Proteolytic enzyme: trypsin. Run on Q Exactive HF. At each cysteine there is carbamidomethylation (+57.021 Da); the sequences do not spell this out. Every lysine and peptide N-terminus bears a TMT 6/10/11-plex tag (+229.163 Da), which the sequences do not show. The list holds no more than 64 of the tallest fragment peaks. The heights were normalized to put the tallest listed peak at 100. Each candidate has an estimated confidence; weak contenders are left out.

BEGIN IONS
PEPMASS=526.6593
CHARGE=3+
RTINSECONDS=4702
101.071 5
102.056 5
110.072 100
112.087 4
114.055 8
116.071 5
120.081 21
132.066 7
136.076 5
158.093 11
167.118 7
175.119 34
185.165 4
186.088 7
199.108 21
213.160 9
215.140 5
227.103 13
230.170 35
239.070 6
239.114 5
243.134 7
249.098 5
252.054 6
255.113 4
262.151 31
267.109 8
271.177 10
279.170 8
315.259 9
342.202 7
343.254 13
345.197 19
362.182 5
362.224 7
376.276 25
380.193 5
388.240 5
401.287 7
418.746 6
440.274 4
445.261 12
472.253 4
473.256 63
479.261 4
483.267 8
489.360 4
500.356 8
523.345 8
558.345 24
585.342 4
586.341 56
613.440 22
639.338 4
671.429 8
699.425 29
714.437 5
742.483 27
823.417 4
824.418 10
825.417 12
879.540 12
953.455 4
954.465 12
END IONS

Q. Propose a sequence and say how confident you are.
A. DQLIHELVLLR (confidence 99%)

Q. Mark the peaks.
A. 101.071: immonium Q; 102.056: immonium E; 110.072: immonium H; 112.087: immonium R-NH3; 158.093: y1-NH3; 175.119: y1; 185.165: LV-CO internal; 213.160: LV internal; 215.140: EL-CO internal; 230.170: tag ion; 239.114: HE-CO internal; 243.134: EL internal; 249.098: HE-H2O internal; 267.109: HE internal; 271.177: y2-NH3; 342.202: ELV internal; 345.197: b1; 362.182: IHE-H2O internal; 380.193: IHE internal; 401.287: y3; 418.746: b5^2; 440.274: y7^2; 445.261: a2; 473.256: b2; 479.261: HELV internal; 483.267: b6^2; 500.356: y4; 558.345: a3; 586.341: b3; 613.440: y5; 671.429: a4; 699.425: b4; 742.483: y6; 879.540: y7

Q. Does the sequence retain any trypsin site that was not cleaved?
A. No.

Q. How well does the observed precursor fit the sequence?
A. The calculated m/z is 526.6574, so the error is +3.6 ppm.